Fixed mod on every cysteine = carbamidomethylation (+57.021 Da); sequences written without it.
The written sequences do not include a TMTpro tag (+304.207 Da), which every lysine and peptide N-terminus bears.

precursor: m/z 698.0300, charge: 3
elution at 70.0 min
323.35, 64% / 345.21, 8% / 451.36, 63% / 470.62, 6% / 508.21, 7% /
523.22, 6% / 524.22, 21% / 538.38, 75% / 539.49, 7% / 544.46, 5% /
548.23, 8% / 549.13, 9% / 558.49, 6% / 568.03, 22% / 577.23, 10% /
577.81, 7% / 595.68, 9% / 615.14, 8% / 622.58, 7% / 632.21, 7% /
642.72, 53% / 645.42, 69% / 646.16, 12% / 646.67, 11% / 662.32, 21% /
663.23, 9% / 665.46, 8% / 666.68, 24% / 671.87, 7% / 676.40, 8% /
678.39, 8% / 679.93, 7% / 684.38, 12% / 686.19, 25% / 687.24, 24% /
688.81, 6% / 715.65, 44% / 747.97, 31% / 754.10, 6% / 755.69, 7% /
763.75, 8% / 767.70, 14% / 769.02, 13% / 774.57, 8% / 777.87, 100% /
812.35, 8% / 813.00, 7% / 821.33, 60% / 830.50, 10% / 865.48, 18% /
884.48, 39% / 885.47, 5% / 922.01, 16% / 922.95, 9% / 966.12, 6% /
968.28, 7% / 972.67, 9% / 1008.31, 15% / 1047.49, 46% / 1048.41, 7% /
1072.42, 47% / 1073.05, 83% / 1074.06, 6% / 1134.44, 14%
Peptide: YESSLYSQEYSK
Match probability: 0.99
Competing matches: none
Molecular formula: C82[13C]14H144N16[15N]4O31
Monoisotopic mass: 2091.0657 Da
Precursor mass error: +1.2 ppm
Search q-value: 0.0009
Measured neutral mass: 2091.068 Da
Fragment ions: 451.36: y1; 523.22: y6++; 524.22: b6++; 538.38: y2; 539.49: y2 M+1; 568.03: b7++; 684.38: b3; 769.02: b10-H2O++; 777.87: b10++; 821.33: b11++; 830.50: y4; 884.48: b5; 885.47: b5 M+1; 1047.49: b6; 1048.41: b6 M+1; 1134.44: b7

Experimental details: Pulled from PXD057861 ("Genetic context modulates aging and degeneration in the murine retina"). Derived from Mus musculus. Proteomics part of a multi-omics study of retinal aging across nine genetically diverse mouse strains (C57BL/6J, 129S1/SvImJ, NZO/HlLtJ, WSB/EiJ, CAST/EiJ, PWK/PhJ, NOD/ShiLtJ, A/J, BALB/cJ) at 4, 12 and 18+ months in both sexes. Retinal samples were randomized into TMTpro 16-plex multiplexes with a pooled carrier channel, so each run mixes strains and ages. The sample: material: retina; mixed conditions: nine mouse strains at 4, 12 and 18 months, both sexes, plus pooled carrier channel. The peptides come from proteins digested with trypsin. Acquired on Orbitrap Eclipse with CID. Expect fragment mass errors of up to 0.5 m/z.